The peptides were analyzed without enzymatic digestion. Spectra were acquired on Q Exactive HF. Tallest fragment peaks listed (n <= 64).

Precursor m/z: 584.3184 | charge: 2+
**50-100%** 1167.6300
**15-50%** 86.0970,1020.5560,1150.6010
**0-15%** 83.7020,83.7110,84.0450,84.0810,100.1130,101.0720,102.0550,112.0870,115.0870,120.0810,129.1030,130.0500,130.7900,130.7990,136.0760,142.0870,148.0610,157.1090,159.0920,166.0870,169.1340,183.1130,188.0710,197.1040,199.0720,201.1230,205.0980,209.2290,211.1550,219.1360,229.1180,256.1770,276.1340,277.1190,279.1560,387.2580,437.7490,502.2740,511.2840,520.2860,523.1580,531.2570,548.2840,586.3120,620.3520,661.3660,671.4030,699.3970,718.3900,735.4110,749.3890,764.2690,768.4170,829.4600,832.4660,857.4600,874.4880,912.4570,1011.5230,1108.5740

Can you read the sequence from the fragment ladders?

In neutral form, the 2+ precursor at m/z 584.3184 has a mass of 1166.622 Da.

From a start of water plus a proton (19.018), the y ions read from the C-terminal end:
y1 166.0870: +147.0692 = F
y 620.3520: +454.2650 = a gap, not read here
y 749.3890: +129.0370 = E
y 912.4570: +163.0680 = Y
y 1011.5230: +99.0660 = V
MH+ - last y ion: 156.11 = R

For the b series, read from the N-terminus and start from a proton (1.007):
b2 256.1770: +255.1697 = a gap that could be R + V
b4 548.2840: +292.1070 = a gap that could be E + Y
b5 661.3660: +113.0820 = L/I
b6 718.3900: +57.0240 = G
b7 874.4880: +156.0980 = R
Remainder from the last b ion to MH+ minus water: 275.13 = a gap that could be F + Q, or K + M(+15.99)

Joining the ladders at b 874.4880 and y 166.0870: 128.06 = Q

The peptide matched here is RVYEIGRQF; its mass is calculated as 1166.620 Da. These steps cannot tell L from I.

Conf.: 99%
Identified fragments: [(1167.6300, "prec+"), (86.0970, "Imm-L/I"), (548.2840, "b4+"), (912.4570, "y7+"), (84.0450, "Imm-E-H2O"), (620.3520, "y5+"), (857.4600, "b7-NH3+"), (1011.5230, "y8+"), (661.3660, "b5+"), (120.0810, "Imm-F"), (718.3900, "b6+"), (166.0870, "y1+"), (276.1340, "y2-H2O+"), (102.0550, "Imm-E"), (112.0870, "Imm-R-NH3"), (101.0720, "Imm-Q"), (136.0760, "Imm-Y"), (277.1190, "y2-NH3+"), (437.7490, "b7++"), (520.2860, "a4+"), (256.1770, "b2+"), (531.2570, "b4-NH3+"), (749.3890, "y6+"), (874.4880, "b7+")]